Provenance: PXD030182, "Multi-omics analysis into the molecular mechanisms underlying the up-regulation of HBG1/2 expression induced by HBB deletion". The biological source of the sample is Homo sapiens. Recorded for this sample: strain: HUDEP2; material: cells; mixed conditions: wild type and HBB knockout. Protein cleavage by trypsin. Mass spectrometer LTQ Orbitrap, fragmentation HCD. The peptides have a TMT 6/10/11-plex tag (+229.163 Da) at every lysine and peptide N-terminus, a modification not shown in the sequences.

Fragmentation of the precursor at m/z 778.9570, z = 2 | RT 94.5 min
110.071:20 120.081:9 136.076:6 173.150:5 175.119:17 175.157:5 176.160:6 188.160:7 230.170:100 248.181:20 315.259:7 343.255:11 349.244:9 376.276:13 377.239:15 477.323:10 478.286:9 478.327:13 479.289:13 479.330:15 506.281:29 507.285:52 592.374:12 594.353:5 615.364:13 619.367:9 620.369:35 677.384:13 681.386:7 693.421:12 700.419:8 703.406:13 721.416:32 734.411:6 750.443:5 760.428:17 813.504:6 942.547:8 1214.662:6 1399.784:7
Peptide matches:
1. LASQALEPMVLR (fairly high)
Modifications: only the fixed ones | Theoretical neutral mass: 1555.8959 Da | Error: +2.3 ppm | Organism: Homo sapiens | Precursor neutral mass: 1555.899 Da | Stretches of unproven order: A2-A5, P8-L11
Peaks accounted for: whole tag = 230.170 | y1 = 175.119 | y5 = 615.364 | b1 = 343.255 | b7 = 942.547 | b5 = 700.419 | a1 = 315.259 | y11 = 1214.662 | b6 = 813.504